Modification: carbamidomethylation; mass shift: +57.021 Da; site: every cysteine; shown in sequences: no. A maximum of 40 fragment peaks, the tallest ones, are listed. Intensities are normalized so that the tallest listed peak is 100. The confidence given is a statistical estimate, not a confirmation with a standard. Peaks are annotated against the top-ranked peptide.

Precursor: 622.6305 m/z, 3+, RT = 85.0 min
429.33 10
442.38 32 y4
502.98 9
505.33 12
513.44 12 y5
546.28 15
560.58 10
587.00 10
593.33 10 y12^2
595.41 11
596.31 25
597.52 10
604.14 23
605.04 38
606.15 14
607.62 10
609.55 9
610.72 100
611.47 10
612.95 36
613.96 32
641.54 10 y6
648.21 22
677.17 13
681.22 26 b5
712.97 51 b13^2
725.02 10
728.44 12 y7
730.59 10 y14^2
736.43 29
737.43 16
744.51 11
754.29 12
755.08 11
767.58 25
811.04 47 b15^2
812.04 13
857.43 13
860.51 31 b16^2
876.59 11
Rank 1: CVFE(+14.02)MPADSSSQAPVVK (35%)
Precursor neutral mass: 1864.870 Da

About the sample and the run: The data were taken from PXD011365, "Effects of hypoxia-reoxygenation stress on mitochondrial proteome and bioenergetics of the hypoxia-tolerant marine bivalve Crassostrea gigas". The biological source of the sample is Magallana gigas. The enzyme used for digestion was trypsin. Acquired with CID fragmentation. MS2 resolution: low (0.5 m/z tolerance).